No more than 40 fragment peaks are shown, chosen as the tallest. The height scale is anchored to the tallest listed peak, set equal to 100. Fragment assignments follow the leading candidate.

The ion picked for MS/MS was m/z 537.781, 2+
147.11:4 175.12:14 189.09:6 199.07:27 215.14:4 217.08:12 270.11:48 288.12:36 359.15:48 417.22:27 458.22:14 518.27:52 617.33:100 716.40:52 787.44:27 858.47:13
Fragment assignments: {"617.33": "y(7)", "716.40": "y(8)", "518.27": "y(6)", "359.15": "b(4)", "270.11": "b(3)-H2O", "288.12": "b(3)", "417.22": "y(5)", "199.07": "b(2)-H2O", "787.44": "y(9)", "175.12": "y(1)", "458.22": "b(5)", "858.47": "y(10)", "217.08": "b(2)", "189.09": "a(2)"}
Best hit: DTAAVVTGAGGR
Confidence in the match: near certain
Modified residues: none | Monoisotopic mass: 1073.5465 Da | Intensity explained: 98% | Bonds covered: 7 of 11 | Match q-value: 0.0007 | Neutral mass: 1073.547 Da

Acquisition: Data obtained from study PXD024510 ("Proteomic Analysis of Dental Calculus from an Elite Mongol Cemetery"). Sample details: organism: Homo sapiens; material: dental calculus (archaeological); extract: SP3 protein extraction, trypsin digest. enzyme=trypsin. Mass spectrometer: Q Exactive.